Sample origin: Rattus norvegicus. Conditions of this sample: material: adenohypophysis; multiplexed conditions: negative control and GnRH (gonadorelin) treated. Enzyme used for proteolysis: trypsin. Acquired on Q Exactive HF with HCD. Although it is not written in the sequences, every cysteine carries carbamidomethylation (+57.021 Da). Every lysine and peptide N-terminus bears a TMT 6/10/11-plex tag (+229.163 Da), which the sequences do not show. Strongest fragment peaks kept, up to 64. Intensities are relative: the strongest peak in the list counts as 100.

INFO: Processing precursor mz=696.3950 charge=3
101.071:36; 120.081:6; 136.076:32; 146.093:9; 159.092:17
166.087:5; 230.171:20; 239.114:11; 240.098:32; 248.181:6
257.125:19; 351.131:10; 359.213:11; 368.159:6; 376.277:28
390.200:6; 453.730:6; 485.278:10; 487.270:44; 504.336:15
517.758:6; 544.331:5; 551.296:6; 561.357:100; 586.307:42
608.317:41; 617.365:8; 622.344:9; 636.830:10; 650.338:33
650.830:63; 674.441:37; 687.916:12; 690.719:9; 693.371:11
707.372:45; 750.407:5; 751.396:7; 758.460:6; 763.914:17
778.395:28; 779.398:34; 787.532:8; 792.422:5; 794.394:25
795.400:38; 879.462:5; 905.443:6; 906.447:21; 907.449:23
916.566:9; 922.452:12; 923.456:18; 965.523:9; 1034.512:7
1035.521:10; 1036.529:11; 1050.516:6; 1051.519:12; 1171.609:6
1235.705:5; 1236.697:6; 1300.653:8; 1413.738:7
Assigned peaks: 376.277 [y1 +K]; 504.336 [y2 +Q]; 561.357 [y3 +G]; 674.441 [y4 +I]; 787.532 [y5 +L]; 916.566 [y6 +E]; 485.278 [b6^2]; 1171.609 [b8 +SD]; 586.307 [b8^2]; 1300.653 [b9 +E]; 650.830 [b9^2]; 1413.738 [b10 +L]; 707.372 [b10^2]; 763.914 [b11^2 +I]; 792.422 [b12^2 +G]; 544.331 [y3-NH3]; 690.719 [parent-NH3^3]; 101.071 [imm. Q]; 120.081 [imm. F]; 230.171 [intact tag]
Best match: RHIFGESDELIGQK (almost certain)
PTMs: only the fixed ones
Molecular formula: C87[13C]8H153N23[15N]2O27
Bonds covered: 7 of 13
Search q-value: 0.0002
Precursor neutral mass: 2086.163 Da
Order not fixed by the main ion series: R1-E6, S7-D8